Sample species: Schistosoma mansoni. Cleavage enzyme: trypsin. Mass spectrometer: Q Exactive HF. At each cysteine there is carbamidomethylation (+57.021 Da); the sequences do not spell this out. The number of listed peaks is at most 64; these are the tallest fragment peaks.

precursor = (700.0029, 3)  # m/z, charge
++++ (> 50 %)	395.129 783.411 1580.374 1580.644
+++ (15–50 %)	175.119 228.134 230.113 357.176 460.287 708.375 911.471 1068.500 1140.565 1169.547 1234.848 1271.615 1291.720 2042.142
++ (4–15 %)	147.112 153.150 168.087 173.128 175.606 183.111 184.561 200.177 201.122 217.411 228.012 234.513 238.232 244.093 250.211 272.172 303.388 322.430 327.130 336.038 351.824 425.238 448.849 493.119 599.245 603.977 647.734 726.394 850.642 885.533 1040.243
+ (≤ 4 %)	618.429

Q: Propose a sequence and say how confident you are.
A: LNELDQNMTQQGHELATR (almost certain)

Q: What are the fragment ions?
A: y1 = 175.119; b2 = 228.134; b3 = 357.176; y4 = 460.287; y6-H2O = 708.375; y6 = 726.394; y7 = 783.411; y8 = 911.471; y10 = 1140.565; y11 = 1271.615